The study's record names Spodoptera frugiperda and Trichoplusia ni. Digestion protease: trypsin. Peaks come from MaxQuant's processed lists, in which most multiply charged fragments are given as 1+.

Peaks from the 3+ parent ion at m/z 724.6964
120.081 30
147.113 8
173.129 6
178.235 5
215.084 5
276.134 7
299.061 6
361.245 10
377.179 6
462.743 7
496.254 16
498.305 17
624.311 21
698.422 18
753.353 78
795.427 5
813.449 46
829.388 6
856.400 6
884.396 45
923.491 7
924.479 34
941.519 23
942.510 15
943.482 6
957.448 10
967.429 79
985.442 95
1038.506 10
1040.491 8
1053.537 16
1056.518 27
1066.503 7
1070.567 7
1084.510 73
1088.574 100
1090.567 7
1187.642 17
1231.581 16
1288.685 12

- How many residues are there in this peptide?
  The peptide has 18 residues.

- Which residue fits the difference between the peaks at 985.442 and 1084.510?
  Difference 99.068, in line with valine (V) (residue mass 99.068).

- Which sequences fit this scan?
    [Gln->pyro-Glu]-QRLDQEMTVFQDSLHTLK, probability 0.99

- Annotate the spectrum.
  120.081 -> imm(F), 147.113 -> y1, 276.134 -> internal FQ, 361.245 -> y3, 377.179 -> b6++, 462.743 -> y8-NH3++, 496.254 -> b4, 498.305 -> y4, 624.311 -> b5, 698.422 -> y6, 753.353 -> b6, 813.449 -> y7, 829.388 -> b14-NH3++, 856.400 -> a7, 884.396 -> b7, 923.491 -> y8-H2O, 924.479 -> y8-NH3, 957.448 -> a8, 967.429 -> b8-H2O, 985.442 -> b8, 1056.518 -> a9, 1066.503 -> b9-H2O, 1070.567 -> y9-H2O, 1084.510 -> b9, 1088.574 -> y9, 1187.642 -> y10, 1231.581 -> b10, 1288.685 -> y11

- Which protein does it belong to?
  Prefoldin subunit 5-like (LOC113507712, A0A7E5X235, Trichoplusia ni), residues 30 to 47.

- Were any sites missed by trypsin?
  1 altogether: after R2.